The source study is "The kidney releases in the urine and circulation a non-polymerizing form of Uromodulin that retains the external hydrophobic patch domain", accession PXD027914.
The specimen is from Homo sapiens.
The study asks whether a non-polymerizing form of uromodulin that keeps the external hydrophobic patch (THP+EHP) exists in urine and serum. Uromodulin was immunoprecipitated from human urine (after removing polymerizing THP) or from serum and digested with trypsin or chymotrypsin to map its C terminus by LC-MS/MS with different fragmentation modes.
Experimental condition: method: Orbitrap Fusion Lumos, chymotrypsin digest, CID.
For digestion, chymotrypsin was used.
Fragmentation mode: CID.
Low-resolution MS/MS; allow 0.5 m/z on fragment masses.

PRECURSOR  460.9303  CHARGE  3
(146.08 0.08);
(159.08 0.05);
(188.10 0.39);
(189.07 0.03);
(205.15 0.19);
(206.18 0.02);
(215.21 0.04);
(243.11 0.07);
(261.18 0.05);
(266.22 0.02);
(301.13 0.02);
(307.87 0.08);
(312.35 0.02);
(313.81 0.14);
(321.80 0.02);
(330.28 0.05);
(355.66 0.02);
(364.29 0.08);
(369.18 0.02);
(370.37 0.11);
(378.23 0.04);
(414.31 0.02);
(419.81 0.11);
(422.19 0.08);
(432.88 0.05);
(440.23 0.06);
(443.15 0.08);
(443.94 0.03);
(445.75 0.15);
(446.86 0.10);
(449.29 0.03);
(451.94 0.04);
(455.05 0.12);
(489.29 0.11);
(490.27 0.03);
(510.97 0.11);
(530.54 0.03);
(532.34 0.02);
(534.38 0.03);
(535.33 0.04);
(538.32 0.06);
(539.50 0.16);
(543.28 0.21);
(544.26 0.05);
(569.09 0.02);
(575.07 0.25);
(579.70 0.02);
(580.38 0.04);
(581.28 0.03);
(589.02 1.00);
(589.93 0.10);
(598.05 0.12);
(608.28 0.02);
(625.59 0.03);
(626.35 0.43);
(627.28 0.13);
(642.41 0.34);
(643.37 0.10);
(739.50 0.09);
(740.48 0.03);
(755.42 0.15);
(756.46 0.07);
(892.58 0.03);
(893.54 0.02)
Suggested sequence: SGRLEVLHKGVW - 99%
Calculated mass: 1379.7674 Da
Precursor error: +1.2 ppm
Explained intensity: 68%
Bond coverage: 9 of 11
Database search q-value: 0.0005
Species: Homo sapiens
Peptide ends: one end was not made by the enzyme
Explained peaks: imm W (159.08), y1-NH3 (188.10), y1 (205.15), b3 (301.13), y5 2+ (313.81), b6 2+ (321.80), y6 2+ (370.37), b7 2+ (378.23), b4 (414.31), y7 2+ (419.81), parent-H2O 3+ (455.05), y4 (489.29), y4 M+1 (490.27), b9 2+ (510.97), b10 2+ (539.50), b5 (543.28), b5 M+1 (544.26), b11 2+ (589.02), y5 (626.35), y5 M+1 (627.28), b6 (642.41), b6 M+1 (643.37), y6 (739.50), y6 M+1 (740.48), b7 (755.42), b7 M+1 (756.46), b8 (892.58), b8 M+1 (893.54)